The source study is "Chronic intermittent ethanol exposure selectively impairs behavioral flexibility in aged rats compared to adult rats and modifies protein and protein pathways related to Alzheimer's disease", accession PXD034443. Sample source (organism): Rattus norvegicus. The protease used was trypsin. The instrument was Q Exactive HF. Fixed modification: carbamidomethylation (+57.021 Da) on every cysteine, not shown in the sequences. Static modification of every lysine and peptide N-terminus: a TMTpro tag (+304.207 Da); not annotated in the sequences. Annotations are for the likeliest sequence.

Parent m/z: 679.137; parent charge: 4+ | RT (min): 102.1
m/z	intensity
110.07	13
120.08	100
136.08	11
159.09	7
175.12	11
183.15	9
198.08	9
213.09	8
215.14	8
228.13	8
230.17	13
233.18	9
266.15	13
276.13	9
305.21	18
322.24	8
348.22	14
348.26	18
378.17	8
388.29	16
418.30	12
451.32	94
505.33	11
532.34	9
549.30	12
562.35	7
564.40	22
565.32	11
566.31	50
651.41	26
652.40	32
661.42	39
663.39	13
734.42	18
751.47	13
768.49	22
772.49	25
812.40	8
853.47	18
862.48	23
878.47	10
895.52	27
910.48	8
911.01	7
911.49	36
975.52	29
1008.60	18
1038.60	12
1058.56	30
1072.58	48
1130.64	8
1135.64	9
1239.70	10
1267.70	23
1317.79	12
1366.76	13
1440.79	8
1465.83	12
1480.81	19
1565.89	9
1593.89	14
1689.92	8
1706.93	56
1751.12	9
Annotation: y1 +R at 175.12, y8 at 878.47, y9 +P at 975.52, y10 +P at 1072.58, y14 at 1440.79, y17(2+) +PPA at 853.47, b2 +TV at 505.33, b3 +F at 652.40, b4 +V at 751.47, b6 +SG at 895.52, b7 +L at 1008.60, internal PPA at 266.15, imm F at 120.08, whole tag at 305.21
Sequence: TVFVSGLPPAPALSPPSFDLAGLR
Assignment confidence: 90%
PTMs: only the fixed ones | Protein: Mitochondrial ribosomal protein S30 (Mrps30, A0A8I6AUY4) | Order not fixed by the main ion series: T1-V2, S5-G6, P8-A10, P11-S14, S17-L23